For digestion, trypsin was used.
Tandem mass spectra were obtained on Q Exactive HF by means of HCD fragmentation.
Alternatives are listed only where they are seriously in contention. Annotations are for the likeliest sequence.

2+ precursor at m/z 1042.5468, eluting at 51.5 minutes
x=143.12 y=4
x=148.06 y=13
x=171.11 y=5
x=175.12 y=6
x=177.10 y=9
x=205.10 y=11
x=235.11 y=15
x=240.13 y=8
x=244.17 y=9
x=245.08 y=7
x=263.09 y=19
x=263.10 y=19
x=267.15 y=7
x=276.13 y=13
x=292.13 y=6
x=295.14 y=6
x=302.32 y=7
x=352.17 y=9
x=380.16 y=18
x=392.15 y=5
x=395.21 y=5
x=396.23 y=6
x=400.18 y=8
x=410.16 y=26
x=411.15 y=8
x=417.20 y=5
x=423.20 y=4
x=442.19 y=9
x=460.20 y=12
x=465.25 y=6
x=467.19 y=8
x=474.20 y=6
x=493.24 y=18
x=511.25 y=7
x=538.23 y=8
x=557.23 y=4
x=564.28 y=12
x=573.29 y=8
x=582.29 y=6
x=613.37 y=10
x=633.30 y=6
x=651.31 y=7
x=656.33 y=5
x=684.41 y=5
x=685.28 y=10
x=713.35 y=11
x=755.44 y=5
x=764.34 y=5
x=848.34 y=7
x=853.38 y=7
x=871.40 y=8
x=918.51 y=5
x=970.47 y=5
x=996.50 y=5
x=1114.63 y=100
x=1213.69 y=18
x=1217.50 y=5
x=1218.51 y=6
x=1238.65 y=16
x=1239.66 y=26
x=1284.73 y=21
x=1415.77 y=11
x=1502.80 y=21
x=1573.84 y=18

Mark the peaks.
175.12 y1 | 613.37 y5 | 684.41 y6 | 755.44 y7 | 918.51 y8 | 1114.63 y10 | 1213.69 y11 | 1284.73 y12 | 1415.77 y13 | 1502.80 y14 | 1573.84 y15 | 511.25 b6 | 582.29 b7 | 871.40 b10 | 970.47 b11 | 380.16 b5-H2O | 493.24 b6-H2O | 564.28 b7-H2O | 651.31 b8-H2O | 853.38 b10-H2O | 143.12 internal GL-CO | 171.11 internal GL | 235.11 internal YA | 240.13 internal AAP | 396.23 internal PGGLA

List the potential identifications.
EGPGGLASMAVPVYAAPEVLR
P(correct): 99%